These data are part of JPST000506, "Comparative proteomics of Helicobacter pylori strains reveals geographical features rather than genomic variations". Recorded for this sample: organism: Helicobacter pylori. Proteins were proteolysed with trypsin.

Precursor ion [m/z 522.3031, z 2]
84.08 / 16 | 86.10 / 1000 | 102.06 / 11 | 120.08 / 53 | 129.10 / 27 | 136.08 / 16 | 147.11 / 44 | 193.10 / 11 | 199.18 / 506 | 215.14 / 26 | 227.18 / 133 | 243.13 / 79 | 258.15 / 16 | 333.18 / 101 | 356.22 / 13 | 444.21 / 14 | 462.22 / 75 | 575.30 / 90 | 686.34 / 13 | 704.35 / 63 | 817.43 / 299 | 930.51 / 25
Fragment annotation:
imm(K-NH3): 84.08
imm(L/I): 86.10
imm(E): 102.06
y1-H2O: 129.10
y1: 147.11
a2: 199.18
internal-LE-CO: 215.14
b2: 227.18
internal-LE: 243.13
y2-H2O: 258.15
y3: 333.18
internal-ILE: 356.22
y4-H2O: 444.21
y4: 462.22
y5: 575.30
y6-H2O: 686.34
y6: 704.35
y7: 817.43
y8: 930.51
Sequences that fit:
#1 LILELEGEK | 0.99
Mods: none; Calculated mass: 1042.5910 Da; Cleavages seen: 7 of 8; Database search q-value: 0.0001; Taxon: Helicobacter pylori; Measured neutral mass: 1042.592 Da; Order not shown by the fragments: G7-E8